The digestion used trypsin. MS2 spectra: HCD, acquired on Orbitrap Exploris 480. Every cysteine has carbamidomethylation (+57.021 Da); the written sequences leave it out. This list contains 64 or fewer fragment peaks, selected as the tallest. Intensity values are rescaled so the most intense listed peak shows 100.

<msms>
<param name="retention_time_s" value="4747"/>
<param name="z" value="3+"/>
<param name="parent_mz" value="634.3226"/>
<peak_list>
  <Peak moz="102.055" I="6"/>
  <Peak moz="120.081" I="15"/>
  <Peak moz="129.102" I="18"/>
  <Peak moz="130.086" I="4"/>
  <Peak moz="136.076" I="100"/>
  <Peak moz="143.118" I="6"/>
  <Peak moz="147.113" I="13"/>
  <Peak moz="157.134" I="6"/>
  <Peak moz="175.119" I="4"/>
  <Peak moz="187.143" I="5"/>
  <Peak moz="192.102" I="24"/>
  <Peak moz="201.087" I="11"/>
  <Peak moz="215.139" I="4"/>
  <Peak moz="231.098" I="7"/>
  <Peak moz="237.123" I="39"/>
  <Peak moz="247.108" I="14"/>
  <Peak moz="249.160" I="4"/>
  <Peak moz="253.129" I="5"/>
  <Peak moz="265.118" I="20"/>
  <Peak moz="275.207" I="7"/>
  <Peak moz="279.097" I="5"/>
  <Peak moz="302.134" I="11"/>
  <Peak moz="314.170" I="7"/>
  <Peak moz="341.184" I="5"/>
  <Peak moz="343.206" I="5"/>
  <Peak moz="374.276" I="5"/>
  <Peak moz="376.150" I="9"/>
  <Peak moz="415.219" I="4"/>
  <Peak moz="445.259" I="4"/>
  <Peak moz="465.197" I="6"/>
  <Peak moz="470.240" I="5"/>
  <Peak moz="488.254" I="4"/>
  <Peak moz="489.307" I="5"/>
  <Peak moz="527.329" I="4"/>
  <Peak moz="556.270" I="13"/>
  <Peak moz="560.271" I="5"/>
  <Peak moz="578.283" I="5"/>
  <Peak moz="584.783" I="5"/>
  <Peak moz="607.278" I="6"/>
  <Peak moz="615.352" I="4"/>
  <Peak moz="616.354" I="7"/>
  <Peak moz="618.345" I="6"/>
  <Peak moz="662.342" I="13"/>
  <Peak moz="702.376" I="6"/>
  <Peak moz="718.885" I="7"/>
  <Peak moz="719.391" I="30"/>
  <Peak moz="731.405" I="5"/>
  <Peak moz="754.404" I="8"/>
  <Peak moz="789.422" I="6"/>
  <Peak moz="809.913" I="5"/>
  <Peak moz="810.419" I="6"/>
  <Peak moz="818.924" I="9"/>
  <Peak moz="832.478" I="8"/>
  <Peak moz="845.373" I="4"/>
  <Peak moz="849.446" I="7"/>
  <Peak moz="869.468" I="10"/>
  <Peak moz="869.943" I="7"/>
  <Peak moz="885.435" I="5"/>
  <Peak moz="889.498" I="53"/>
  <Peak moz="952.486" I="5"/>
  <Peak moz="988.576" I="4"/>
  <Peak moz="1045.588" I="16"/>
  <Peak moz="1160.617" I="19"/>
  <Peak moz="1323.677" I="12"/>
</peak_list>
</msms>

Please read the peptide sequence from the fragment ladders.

Neutral mass 1899.946 Da (precursor m/z 634.3226, 3+).

y fragments, read from the C-terminus, starting with one water and one proton (19.018):
y1 147.113: +128.095 = K
y2 275.207: +128.094 = K
y3 374.276: +99.069 = V
y4 489.307: +115.031 = D
y5 618.345: +129.038 = E
y6 719.391: +101.046 = T
y7 832.478: +113.087 = L/I
y8 889.498: +57.020 = G
y? 1045.588: +156.090 = perhaps R, or G + V (order unknown)
y? 1160.617: +115.029 = D
y? 1323.677: +163.060 = Y
From the last y ion to the intact peptide (MH+): 577.28 = a stretch of undetermined residues

Reading the b ions from the N-terminus, with a proton (1.007) as the start:
b2 265.118: +264.111 = perhaps T + Y (order unknown)
b4 465.197: +200.079 = perhaps A + E (order unknown)
b5 578.283: +113.086 = L/I

Result: {264.111}{200.079}LYD{156.090}GLTEDVKK, incomplete where a mass is shown. Leu and Ile weigh the same, so both are written L.

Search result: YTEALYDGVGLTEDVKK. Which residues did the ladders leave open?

264.111 = YT (calculated 264.111)
200.079 = EA (calculated 200.080)
156.090 = GV (calculated 156.090)
Whole peptide: calculated 1899.947 Da, measured 1899.946.

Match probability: 99%
Annotated peaks: 136.076 [Imm-Y] | 889.498 [y8] | 237.123 [a2] | 719.391 [y6] | 265.118 [b2] | 1160.617 [y11] | 129.102 [y1-H2O] | 1045.588 [y10] | 247.108 [b2-H2O] | 662.342 [y12++] | 147.113 [y1] | 1323.677 [y12] | 201.087 [internal-EA] | 302.134 [internal-TEA] | 818.924 [y15++] | 376.150 [b3-H2O] | 832.478 [y7] | 754.404 [y14++] | 275.207 [y2] | 718.885 [y13++] | 314.170 [internal-EAL] | 231.098 [internal-TE] | 618.345 [y5] | 465.197 [b4] | 810.419 [y15-NH3++] | 102.055 [Imm-E] | 489.307 [y4] | 560.271 [b5-H2O] | 809.913 [y15-H2O++] | 374.276 [y3] | 279.097 [internal-YD] | 578.283 [b5] | 187.143 [internal-LT-CO] | 415.219 [internal-TEAL] | 215.139 [internal-LT] | 130.086 [y1-NH3]